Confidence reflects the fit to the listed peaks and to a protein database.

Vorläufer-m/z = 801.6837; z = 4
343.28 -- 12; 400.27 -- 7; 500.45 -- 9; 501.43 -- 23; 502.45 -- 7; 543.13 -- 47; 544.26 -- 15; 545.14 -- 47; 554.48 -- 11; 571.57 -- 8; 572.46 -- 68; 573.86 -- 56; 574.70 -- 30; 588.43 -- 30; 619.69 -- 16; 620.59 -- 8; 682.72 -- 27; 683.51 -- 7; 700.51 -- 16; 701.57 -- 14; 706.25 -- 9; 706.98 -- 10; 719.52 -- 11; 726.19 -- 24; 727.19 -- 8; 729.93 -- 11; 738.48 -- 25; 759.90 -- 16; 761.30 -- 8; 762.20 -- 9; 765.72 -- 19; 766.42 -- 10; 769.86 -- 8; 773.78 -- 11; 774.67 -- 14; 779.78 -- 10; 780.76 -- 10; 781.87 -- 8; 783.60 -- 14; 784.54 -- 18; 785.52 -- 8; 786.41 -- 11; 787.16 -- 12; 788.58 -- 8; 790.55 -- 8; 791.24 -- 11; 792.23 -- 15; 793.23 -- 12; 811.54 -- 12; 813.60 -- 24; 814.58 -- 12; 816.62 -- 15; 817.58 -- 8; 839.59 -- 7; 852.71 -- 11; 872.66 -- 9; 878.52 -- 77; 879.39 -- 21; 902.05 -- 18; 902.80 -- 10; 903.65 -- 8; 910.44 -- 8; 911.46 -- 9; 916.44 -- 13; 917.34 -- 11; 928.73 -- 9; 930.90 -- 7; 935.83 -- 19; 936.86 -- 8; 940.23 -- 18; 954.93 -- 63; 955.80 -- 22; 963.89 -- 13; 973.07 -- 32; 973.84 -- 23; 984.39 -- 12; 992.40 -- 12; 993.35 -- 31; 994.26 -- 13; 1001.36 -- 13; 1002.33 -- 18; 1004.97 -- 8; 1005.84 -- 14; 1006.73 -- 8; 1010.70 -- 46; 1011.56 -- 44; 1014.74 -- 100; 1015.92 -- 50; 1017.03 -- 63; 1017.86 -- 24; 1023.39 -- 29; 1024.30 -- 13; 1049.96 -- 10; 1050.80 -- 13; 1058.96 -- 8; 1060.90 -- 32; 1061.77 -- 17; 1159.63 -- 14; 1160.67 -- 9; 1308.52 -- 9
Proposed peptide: [+229.1629]-LGTAPFSNAAPVELRPDGD[-18.0106]RDQVQAVIR
Confidence: fair
Alternatives: [+229.1629]-LGTAPFSNAAPVELRPD[-18.0106]GDRDQVQAVIR (speculative); [+229.1629]-LGTAPFSNAAPVE[-18.0106]LRPDGDRDQVQAVIR (speculative)
Too few site-determining ions to place the modification firmly.
Peak assignments for the leading candidate: y(24)³⁺ at 878.52, b(4) at 572.46, y(27)³⁺ at 954.93, y(9)²⁺ at 543.13, b(27)³⁺ at 1010.70, b(19)²⁺ at 1060.90, b(26)³⁺ at 973.07, y(18)²⁺ at 1023.39, y(7) at 813.60, b(3) at 501.43, b(6) at 816.62, b(10) at 1159.63, y(7) iso1 at 814.58, b(1) at 343.28, b(4)-H2O at 554.48, y(8) at 928.73, b(10) iso1 at 1160.67, b(6) iso1 at 817.58, y(19)²⁺ at 1058.96, a(6) at 788.58, b(3) iso1 at 502.45, b(2) at 400.27

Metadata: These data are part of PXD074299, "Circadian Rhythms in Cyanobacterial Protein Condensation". Sample: Synechococcus elongatus PCC 7942 = FACHB-805. Experimental condition: strain: PCC 7942; time: dawn; extract: insoluble pellet fraction. Digestion: trypsin. Fragment spectra were generated by CID and measured on Orbitrap Fusion Lumos. Expect fragment mass errors of up to 0.5 m/z.